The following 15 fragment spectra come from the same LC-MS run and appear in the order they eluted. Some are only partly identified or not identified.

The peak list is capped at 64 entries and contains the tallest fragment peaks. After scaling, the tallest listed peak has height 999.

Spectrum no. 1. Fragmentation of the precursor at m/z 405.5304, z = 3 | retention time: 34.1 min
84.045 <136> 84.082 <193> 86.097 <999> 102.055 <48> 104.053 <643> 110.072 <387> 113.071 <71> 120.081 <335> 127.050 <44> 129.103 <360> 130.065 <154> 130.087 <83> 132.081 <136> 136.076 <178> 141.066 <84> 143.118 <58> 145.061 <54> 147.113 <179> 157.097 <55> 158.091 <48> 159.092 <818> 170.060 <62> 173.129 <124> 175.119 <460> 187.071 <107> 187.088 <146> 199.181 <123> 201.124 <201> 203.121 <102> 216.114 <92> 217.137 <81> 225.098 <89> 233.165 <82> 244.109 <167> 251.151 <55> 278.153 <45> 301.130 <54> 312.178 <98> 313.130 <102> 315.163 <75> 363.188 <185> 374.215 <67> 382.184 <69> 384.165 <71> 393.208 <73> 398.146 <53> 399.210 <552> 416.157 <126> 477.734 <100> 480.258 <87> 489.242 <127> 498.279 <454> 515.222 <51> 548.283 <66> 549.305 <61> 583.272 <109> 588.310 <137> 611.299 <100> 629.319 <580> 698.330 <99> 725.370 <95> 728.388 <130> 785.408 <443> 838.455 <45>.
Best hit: AN[Deamidated]GWGVMVSHR (almost certain, 98%)
PTMs: deamidation on N2; Elemental formula: C52H79N17O15S; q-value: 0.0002
Explained peaks: 104.053 (M immonium), 110.072 (H immonium), 129.103 (internal GV-CO), 157.097 (internal GV), 158.091 (y1-NH3), 159.092 (W immonium), 175.119 (y1), 187.071 (b2), 216.114 (internal GW-CO), 225.098 (internal SH), 244.109 (internal GW), 301.130 (internal GWG), 312.178 (y2), 315.163 (y5 2+), 382.184 (y3-NH3), 393.208 (y7 2+), 399.210 (y3), 416.157 (internal N[Deamidated]GWG), 477.734 (y8-NH3 2+), 498.279 (y4), 629.319 (y5), 728.388 (y6), 785.408 (y7)

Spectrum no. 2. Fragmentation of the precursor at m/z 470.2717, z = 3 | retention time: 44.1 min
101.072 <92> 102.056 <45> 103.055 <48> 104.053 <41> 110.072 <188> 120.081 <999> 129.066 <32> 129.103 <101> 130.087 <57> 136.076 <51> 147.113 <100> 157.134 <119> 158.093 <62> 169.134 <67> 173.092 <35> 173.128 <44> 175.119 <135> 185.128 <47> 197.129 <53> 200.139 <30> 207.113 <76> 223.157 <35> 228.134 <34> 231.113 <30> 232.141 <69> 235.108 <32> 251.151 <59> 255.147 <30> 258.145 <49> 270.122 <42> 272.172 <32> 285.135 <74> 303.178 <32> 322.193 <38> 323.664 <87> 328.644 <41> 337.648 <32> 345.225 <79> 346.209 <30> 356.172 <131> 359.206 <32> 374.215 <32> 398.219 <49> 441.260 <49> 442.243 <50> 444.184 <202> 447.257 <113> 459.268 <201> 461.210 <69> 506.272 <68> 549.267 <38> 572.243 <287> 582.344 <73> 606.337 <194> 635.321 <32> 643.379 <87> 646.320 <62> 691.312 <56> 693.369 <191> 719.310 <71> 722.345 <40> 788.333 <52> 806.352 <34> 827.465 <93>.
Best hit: IAFHLPSPVTAQK (almost certain, 99%)
PTMs: none; Elemental formula: C66H105N17O17; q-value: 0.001
Explained peaks: 101.072 (Q immonium), 110.072 (H immonium), 120.081 (F immonium), 129.103 (y1-H2O), 130.087 (y1-NH3), 147.113 (y1), 157.134 (a2), 185.128 (b2), 258.145 (y2-NH3), 322.193 (y6 2+), 346.209 (y3), 356.172 (internal AFH), 398.219 (internal FHL), 447.257 (y4), 582.344 (b5), 643.379 (y6), 827.465 (y8)

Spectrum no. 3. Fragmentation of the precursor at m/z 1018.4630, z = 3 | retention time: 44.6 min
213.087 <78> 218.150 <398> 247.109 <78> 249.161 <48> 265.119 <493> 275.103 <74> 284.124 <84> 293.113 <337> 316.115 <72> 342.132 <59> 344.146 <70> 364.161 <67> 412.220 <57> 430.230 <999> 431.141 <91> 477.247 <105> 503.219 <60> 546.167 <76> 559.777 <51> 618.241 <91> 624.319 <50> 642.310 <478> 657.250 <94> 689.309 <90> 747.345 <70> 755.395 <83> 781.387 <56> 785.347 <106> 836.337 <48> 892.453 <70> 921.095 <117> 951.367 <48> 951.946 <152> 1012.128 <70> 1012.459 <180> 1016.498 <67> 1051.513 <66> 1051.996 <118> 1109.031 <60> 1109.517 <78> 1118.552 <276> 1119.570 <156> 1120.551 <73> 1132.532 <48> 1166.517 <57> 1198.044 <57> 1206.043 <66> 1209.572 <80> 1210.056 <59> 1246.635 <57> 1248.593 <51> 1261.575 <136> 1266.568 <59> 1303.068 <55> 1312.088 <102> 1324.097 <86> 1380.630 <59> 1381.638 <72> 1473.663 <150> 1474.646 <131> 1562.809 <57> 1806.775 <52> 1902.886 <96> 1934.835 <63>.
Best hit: EYIDDAEDAKPEDWEKPEHIPDPDAK with an M+1 precursor (almost certain, 99%)
PTMs: none; Elemental formula: C134H194N32O50; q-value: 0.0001
Explained peaks: 213.087 (internal PD), 218.150 (y2), 265.119 (a2), 275.103 (b2-H2O), 284.124 (internal PDA), 293.113 (b2), 316.115 (internal DAE), 342.132 (internal PED), 344.146 (internal IDD), 364.161 (internal PEH), 412.220 (y4-H2O), 430.230 (y4), 431.141 (internal DDAE), 477.247 (internal PEHI), 503.219 (b4-H2O), 559.777 (y10 2+), 618.241 (b5-H2O), 642.310 (y6), 657.250 (internal PEDWE), 755.395 (y7), 781.387 (y13 2+), 785.347 (internal PEDWEK), 836.337 (b7), 892.453 (y8), 951.367 (b8), 951.946 (y16 2+), 1012.128 (parent-H2O 3+), 1012.459 (parent-NH3 3+), 1051.513 (y18 2+), 1109.031 (y19 2+), 1118.552 (y10), 1206.043 (b20 2+), 1246.635 (y11), 1266.568 (y22 2+), 1303.068 (b22-H2O 2+), 1312.088 (b22 2+), 1324.097 (y23 2+), 1380.630 (y24 2+), 1902.886 (y16), 1934.835 (b16)

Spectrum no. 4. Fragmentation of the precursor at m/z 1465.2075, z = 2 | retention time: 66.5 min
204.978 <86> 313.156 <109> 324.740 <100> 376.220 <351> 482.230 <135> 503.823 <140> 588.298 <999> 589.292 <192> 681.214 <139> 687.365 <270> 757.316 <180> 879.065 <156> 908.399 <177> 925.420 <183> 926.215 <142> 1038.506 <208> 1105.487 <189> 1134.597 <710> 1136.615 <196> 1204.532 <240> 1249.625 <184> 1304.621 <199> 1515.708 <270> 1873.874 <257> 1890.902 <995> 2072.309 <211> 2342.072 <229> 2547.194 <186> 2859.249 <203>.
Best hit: GYIWNYGALPQTWEDPNHVVPDTGAK with an M+1 precursor (highly likely, 90%)
PTMs: none; Elemental formula: C135H190N34O40; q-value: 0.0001
Explained peaks: 376.220 (y4), 588.298 (y6), 687.365 (y7), 757.316 (internal PQTWED), 908.399 (b8-NH3), 925.420 (b8), 1038.506 (b9), 1134.597 (y11), 1249.625 (y12), 1873.874 (b16-H2O), 1890.902 (y17)

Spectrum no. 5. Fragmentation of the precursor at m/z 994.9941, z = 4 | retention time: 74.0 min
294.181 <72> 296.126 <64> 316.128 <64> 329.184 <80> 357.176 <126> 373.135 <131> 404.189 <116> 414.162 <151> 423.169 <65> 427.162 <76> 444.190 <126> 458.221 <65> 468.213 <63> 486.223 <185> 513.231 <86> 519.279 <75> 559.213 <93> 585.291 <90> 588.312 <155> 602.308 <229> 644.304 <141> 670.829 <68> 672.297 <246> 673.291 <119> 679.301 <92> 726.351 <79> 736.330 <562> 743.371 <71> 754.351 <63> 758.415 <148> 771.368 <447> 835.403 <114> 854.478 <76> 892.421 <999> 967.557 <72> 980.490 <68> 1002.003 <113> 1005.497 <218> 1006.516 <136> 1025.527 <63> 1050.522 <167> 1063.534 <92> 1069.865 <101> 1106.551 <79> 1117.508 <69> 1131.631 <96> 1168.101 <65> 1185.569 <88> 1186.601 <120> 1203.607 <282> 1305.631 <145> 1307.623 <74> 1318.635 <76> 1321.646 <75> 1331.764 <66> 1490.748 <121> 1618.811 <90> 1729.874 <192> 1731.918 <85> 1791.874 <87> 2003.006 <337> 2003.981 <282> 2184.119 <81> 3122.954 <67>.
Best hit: LDQEWVPNSDVC[Carbamidomethyl]SLYLRPTLIGTDPTLGVGC[Carbamidomethyl]ATEAK with an M+1 precursor (more likely than not, 80%); LDQEWVPN[Deamidated]SDVC[Carbamidomethyl]SLYLRPTLIGTDPTLGVGC[Carbamidomethyl]ATEAK (less likely, 10%)
The 1 Da shift has two readings: isotope or deamidation.
Explained peaks, assuming the first: 316.128 (internal EW), 329.184 (a3), 357.176 (b3), 373.135 (internal DQE), 414.162 (internal PNSD), 444.190 (internal QEW), 468.213 (b4-H2O), 486.223 (b4), 513.231 (internal PNSDV), 519.279 (y5), 559.213 (internal DQEW), 602.308 (y12 2+), 644.304 (a5), 672.297 (b5), 679.301 (y6), 736.330 (y7), 743.371 (a6), 754.351 (b6-NH3), 771.368 (b6), 835.403 (y8), 892.421 (y9), 1005.497 (y10), 1106.551 (y11), 1185.569 (b20-NH3 2+), 1203.607 (y12), 1318.635 (y13)

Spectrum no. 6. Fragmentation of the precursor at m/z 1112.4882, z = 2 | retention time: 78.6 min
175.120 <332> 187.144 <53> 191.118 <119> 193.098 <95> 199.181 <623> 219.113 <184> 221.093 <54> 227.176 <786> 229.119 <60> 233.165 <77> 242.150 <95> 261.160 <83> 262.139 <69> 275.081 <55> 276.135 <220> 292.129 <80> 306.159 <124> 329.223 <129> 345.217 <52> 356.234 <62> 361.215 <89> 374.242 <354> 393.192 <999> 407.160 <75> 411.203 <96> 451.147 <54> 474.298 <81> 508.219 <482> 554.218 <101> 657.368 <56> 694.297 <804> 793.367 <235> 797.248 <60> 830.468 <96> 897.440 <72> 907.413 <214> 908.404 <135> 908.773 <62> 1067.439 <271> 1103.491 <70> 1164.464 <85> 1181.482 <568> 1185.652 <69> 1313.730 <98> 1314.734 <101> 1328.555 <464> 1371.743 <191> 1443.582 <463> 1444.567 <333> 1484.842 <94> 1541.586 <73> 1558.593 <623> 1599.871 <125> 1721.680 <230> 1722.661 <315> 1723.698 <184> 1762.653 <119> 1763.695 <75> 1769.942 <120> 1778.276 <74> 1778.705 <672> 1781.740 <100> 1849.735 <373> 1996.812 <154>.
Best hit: LLFAGYDDFNC[Carbamidomethyl]NVWDSMR with an M+1 precursor (almost certain, 99%)
PTMs: carbamidomethylation on C11; Elemental formula: C99H139N25O30S2; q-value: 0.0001
Explained peaks: 175.120 (y1), 191.118 (internal FA-CO), 193.098 (internal GY-CO), 199.181 (a2), 219.113 (internal FA), 221.093 (internal GY), 227.176 (b2), 233.165 (internal LF-CO), 261.160 (internal LF), 275.081 (internal NC[Carbamidomethyl]), 276.135 (internal FAG), 292.129 (internal AGY), 306.159 (y2), 356.234 (b3-H2O), 374.242 (b3), 393.192 (y3), 407.160 (internal AGYD), 451.147 (internal GYDD), 508.219 (y4), 694.297 (y5), 793.367 (y6), 907.413 (y7), 1067.439 (y8), 1164.464 (y9-NH3), 1181.482 (y9), 1328.555 (y10), 1443.582 (y11), 1541.586 (y12-NH3), 1558.593 (y12), 1721.680 (y13), 1778.705 (y14), 1849.735 (y15), 1996.812 (y16)

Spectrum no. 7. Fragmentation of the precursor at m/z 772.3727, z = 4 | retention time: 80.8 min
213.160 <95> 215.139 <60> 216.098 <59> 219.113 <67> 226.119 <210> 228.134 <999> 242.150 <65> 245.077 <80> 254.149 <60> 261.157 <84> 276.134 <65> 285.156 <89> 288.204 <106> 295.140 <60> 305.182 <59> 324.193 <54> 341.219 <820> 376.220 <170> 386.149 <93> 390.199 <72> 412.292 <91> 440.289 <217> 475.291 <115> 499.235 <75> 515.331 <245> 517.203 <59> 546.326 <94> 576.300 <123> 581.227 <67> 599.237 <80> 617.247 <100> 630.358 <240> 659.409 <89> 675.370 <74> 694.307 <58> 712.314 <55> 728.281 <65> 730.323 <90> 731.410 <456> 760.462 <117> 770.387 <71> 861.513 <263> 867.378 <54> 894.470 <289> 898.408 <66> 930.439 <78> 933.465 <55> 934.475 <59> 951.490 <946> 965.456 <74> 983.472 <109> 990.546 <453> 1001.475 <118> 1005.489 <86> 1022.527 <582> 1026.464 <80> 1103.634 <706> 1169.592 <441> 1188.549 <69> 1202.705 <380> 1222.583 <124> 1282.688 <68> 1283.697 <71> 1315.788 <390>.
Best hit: GSSPQC[Carbamidomethyl]ISLAWSQDGQTLFAGYTDNIIR with an M+1 precursor (more likely than not, 70%); GSSPQC[Carbamidomethyl]ISLAWSQ[Deamidated]DGQTLFAGYTDNIIR (less likely, 10%); GSSPQC[Carbamidomethyl]ISLAWSQDGQ[Deamidated]TLFAGYTDNIIR (less likely, 10%)
The 1 Da shift has two readings: isotope or deamidation.
Explained peaks, assuming the first: 276.134 (internal FAG), 288.204 (y2), 341.219 (internal NII), 386.149 (internal PQC[Carbamidomethyl]), 499.235 (internal PQC[Carbamidomethyl]I), 515.331 (y4), 517.203 (internal WSQD), 576.300 (y10-H2O 2+), 630.358 (y5), 712.314 (b7-H2O), 730.323 (b7), 731.410 (y6), 894.470 (y7), 930.439 (b9), 934.475 (y8-NH3), 951.490 (y8), 983.472 (b10-H2O), 1001.475 (b10), 1005.489 (y9-NH3), 1022.527 (y9), 1169.592 (y10), 1282.688 (y11), 1283.697 (y11 isotope)

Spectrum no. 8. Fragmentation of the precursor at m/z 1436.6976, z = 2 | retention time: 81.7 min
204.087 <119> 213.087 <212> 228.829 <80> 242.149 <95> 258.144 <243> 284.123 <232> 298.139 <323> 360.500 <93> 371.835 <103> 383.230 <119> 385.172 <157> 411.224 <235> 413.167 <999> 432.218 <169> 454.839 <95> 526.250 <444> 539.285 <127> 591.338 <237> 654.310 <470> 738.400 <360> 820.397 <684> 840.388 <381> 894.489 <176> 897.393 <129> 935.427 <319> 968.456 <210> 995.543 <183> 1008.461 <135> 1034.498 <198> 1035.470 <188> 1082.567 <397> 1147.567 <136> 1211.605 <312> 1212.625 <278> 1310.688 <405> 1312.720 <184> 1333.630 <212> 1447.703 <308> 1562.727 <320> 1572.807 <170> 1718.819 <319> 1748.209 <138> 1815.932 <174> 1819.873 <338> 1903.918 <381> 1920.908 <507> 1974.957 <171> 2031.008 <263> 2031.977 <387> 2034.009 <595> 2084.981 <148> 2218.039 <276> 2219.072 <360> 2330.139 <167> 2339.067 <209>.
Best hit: DPAEIQWGASGADYVVESTGVFTTIEK with an M+2 precursor (almost certain, 99%)
PTMs: none; Elemental formula: C128H192N30O45; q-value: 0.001
Explained peaks: 213.087 (b2), 242.149 (internal IQ), 258.144 (y2-H2O), 284.123 (b3), 298.139 (internal PAE), 385.172 (a4), 411.224 (internal PAEI), 413.167 (b4), 526.250 (b5), 539.285 (internal PAEIQ), 591.338 (y5), 654.310 (b6), 738.400 (y6), 840.388 (b7), 894.489 (y8), 897.393 (b8), 968.456 (b9), 995.543 (y9), 1082.567 (y10), 1211.605 (y11), 1310.688 (y12), 1572.807 (y14), 1815.932 (y17), 2031.008 (y20)

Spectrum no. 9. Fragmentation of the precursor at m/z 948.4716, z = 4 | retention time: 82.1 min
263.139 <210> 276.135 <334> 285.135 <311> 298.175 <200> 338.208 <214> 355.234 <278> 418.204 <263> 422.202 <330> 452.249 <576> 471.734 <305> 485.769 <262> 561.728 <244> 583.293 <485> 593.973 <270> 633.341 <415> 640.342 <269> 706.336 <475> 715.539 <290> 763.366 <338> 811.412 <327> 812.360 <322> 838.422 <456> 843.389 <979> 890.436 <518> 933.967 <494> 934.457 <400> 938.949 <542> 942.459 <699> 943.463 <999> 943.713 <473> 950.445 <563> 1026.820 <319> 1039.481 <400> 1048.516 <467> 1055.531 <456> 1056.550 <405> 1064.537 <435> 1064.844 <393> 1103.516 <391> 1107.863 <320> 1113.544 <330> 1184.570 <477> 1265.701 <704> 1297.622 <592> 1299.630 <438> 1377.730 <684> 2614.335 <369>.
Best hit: QLLNMIDLMENIHEEVSPQDSSPILVHC[Carbamidomethyl]SAGVGR with an M+2 precursor (about even, 55%)
Explained peaks: 298.175 (internal SPI), 338.208 (b3-NH3), 355.234 (b3), 422.202 (y8 2+), 452.249 (b4-NH3), 471.734 (y9 2+), 583.293 (b5-NH3), 593.973 (y17 3+), 633.341 (y12 2+), 706.336 (y7), 811.412 (b7-NH3), 843.389 (y8), 890.436 (y17 2+), 933.967 (y18 2+), 942.459 (y9), 943.463 (parent-H2O 4+), 943.713 (parent-NH3 4+), 1055.531 (y10), 1103.516 (y21-H2O 2+), 1184.570 (b10-NH3), 1265.701 (y12), 1297.622 (b11-H2O)

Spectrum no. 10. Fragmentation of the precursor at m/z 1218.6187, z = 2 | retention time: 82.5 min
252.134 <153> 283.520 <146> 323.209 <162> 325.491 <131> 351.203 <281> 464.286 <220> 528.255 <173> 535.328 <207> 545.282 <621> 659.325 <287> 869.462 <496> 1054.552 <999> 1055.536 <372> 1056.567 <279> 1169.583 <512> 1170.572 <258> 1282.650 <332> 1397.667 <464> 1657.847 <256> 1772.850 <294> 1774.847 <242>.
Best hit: GPPVLAEDFLDIN[Deamidated]GQPINPWSR (highly likely, 95%)
PTMs: deamidation on N13; Elemental formula: C111H166N28O34; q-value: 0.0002
Explained peaks: 252.134 (b3), 323.209 (a4), 351.203 (b4), 464.286 (b5), 528.255 (y4-NH3), 535.328 (b6), 545.282 (y4), 659.325 (y5), 869.462 (y7), 1054.552 (y9), 1169.583 (y10), 1282.650 (y11), 1397.667 (y12), 1657.847 (y14), 1772.850 (y15)

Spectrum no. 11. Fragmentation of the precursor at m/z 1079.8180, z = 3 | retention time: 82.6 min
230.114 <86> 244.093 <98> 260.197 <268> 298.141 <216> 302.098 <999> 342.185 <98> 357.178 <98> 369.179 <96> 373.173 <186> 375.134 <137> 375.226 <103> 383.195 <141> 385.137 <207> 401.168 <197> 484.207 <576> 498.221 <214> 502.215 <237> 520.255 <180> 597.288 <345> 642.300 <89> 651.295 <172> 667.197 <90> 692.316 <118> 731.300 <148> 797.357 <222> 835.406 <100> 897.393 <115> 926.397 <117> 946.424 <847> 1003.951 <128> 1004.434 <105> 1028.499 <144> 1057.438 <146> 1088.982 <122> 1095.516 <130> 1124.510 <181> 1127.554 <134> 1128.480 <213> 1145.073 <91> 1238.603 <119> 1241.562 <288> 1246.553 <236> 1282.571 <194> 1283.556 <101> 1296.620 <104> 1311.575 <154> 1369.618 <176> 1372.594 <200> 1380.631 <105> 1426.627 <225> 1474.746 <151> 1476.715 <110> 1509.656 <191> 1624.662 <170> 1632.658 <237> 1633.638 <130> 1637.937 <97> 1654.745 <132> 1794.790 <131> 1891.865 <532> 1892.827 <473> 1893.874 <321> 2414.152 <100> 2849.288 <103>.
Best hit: DADVTIMNEAGLDPGIDHMLAMEC[Carbamidomethyl]FDDIK with an M+1 precursor (almost certain, 98%)
PTMs: carbamidomethylation on C24; Elemental formula: C136H214N34O49S4; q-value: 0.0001
Explained peaks: 244.093 (internal NE), 260.197 (y2), 302.098 (b3), 357.178 (internal AGLD), 373.173 (a4), 375.134 (internal MNE), 375.226 (y3), 383.195 (internal GLDP), 401.168 (b4), 484.207 (b5-H2O), 502.215 (b5), 520.255 (internal PGIDH), 597.288 (b6-H2O), 651.295 (internal PGIDHM), 797.357 (y6), 926.397 (y7), 946.424 (y16 2+), 1003.951 (y17 2+), 1057.438 (y8), 1088.982 (y19 2+), 1124.510 (y20 2+), 1128.480 (y9), 1241.562 (y10), 1311.575 (y23 2+), 1372.594 (y11), 1509.656 (y12), 1624.662 (y13), 1794.790 (y15), 1891.865 (y16)

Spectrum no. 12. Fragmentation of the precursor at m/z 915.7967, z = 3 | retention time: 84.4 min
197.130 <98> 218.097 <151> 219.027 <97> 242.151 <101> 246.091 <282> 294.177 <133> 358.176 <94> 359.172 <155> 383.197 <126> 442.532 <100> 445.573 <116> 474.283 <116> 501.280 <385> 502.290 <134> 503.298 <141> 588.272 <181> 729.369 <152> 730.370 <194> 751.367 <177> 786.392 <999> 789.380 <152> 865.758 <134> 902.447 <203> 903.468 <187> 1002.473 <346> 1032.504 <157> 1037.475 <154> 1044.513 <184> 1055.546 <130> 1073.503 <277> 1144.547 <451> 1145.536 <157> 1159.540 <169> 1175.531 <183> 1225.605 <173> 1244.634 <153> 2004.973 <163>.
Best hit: NMITGAAQMEGAILVVAATDGPMPQTR with an M+2 precursor (highly likely, 90%)
PTMs: none; Elemental formula: C115H195N33O38S3; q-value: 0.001
Explained peaks: 218.097 (a2), 242.151 (internal GAI), 246.091 (b2), 359.172 (b3), 501.280 (y4), 588.272 (b6), 729.369 (y6), 730.370 (y6 isotope), 786.392 (y7), 1002.473 (y9), 1073.503 (y10), 1144.547 (y11), 1175.531 (b12), 1225.605 (y12-H2O)

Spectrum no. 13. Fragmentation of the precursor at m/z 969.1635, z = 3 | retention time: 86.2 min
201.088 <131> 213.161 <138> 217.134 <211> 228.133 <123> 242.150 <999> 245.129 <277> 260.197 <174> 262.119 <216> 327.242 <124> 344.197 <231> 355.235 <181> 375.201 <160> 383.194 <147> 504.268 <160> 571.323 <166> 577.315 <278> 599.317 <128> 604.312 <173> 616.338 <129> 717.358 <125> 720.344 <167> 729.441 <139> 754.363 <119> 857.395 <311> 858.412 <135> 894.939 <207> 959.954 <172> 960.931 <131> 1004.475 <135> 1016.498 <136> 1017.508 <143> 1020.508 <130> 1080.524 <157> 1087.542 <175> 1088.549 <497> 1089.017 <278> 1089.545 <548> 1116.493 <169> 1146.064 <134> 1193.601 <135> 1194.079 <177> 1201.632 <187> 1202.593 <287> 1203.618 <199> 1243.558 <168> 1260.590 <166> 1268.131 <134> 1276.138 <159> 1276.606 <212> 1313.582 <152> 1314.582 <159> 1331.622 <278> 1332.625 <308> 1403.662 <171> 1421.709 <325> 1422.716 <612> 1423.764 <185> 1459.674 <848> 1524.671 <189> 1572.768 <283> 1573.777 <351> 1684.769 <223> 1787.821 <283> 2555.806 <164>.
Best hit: AAVLFNIGSLMSQIGAAQQFHTDDEIK with an M+1 precursor (almost certain, 98%)
PTMs: none; Elemental formula: C128H202N34O41S; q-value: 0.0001
Explained peaks: 242.150 (b3), 260.197 (y2), 327.242 (a4), 355.235 (b4), 375.201 (internal LFN), 504.268 (y4), 599.317 (b6-NH3), 616.338 (b6), 720.344 (y6), 729.441 (b7), 857.395 (y7), 959.954 (y17 2+), 1004.475 (y8), 1016.498 (y18 2+), 1243.558 (y10-NH3), 1260.590 (y10), 1314.582 (y11-NH3), 1331.622 (y11), 1332.625 (y11 isotope), 1459.674 (y13), 1572.768 (y14), 1573.777 (y14 isotope)

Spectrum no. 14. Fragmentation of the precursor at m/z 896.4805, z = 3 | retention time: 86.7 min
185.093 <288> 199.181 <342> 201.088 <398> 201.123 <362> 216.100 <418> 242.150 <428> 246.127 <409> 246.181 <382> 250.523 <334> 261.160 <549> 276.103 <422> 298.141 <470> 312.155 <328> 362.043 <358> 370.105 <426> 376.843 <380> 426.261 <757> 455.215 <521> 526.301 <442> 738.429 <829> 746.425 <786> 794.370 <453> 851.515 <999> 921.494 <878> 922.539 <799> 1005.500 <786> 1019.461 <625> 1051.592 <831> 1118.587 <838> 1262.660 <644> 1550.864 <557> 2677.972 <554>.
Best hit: HVLQFLLAELGTTGSIDGSNC[Carbamidomethyl]LIVK with an M+2 precursor (highly likely, 90%)
PTMs: carbamidomethylation on C21; Elemental formula: C119H197N31O37S; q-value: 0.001
Explained peaks: 201.088 (internal AE), 201.123 (internal SI), 242.150 (internal LQ), 246.181 (y2), 261.160 (internal FL), 426.261 (b7 2+), 526.301 (b9 2+), 738.429 (b6), 746.425 (y6), 851.515 (b7), 1005.500 (y9), 1051.592 (b9), 1118.587 (y10)

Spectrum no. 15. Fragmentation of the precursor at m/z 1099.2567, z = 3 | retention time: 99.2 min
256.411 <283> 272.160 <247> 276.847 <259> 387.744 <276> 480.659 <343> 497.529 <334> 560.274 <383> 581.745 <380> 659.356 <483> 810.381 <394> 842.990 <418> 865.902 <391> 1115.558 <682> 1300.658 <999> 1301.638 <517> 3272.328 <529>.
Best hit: VWNSELVETLELQNLLINANQTIVAAENR with an M+1 precursor (about even, 45%); VWN[Deamidated]SELVETLELQNLLINANQTIVAAENR (less likely, 5%)
The 1 Da shift has two readings: isotope or deamidation.
Explained peaks, assuming the first: 560.274 (y5), 659.356 (y6), 1300.658 (b11)

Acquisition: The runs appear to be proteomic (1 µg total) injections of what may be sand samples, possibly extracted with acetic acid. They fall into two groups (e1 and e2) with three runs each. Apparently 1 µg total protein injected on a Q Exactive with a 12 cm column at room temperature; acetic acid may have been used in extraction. Proteolysis was carried out with trypsin. Note that fragmentation was by HCD.